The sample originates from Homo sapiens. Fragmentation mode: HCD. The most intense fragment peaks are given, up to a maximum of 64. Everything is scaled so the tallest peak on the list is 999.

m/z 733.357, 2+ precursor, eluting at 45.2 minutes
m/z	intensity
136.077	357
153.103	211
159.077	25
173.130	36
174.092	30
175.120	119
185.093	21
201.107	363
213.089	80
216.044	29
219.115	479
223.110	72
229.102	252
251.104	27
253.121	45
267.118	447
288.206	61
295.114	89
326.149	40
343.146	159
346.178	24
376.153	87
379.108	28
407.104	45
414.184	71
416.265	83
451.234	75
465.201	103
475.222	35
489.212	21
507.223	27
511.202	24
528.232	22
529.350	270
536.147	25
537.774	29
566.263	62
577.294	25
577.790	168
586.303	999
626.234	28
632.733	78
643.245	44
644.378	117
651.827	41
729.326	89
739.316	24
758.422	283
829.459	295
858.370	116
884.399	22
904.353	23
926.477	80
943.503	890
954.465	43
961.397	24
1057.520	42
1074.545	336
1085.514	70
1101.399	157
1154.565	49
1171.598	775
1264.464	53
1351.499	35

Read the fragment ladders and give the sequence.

Precursor neutral mass is 1464.699 Da (m/z 733.357, charge state 2+).

y series from the C-terminal end, starting value H2O + H+ (19.018):
y1 175.120: +156.102 = R
y2 288.206: +113.086 = L/I
y3 416.265: +128.059 = Q
y4 529.350: +113.085 = L/I
y5 644.378: +115.028 = D
y6 758.422: +114.044 = N
y7 829.459: +71.037 = A
y8 943.503: +114.044 = N
y9 1074.545: +131.042 = M
y10 1171.598: +97.053 = P
Spacing between the final y ion and MH+: 294.11 = a gap that may be F + M(+15.99), or M + Y (this step gives no order)

So far the sequence reads [gap 294.11]PMNANDLQLR, with masses in place of the unread parts. L is written for L/I.

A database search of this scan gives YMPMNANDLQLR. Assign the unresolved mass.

Gap 294.11 -> YM (294.104)
The whole peptide comes to 1464.685 Da, against 1464.699 measured.

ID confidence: 99%
Annotated peaks: 586.30 -> y10 2+ | 943.50 -> y8 | 1171.60 -> y10 | 267.12 -> a2 | 201.11 -> internal MP-CO | 136.08 -> imm Y | 1074.55 -> y9 | 829.46 -> y7 | 758.42 -> y6 | 529.35 -> y4 | 229.10 -> internal MP | 577.79 -> y10-NH3 2+ | 343.15 -> internal PMN | 175.12 -> y1 | 644.38 -> y5 | 295.11 -> b2 | 416.27 -> y3 | 926.48 -> y8-NH3 | 414.18 -> internal PMNA | 288.21 -> y2 | 1154.57 -> y10-NH3 | 1057.52 -> y9-NH3 | 651.83 -> y11 2+ | 537.77 -> y9 2+ | 577.29 -> y10-H2O 2+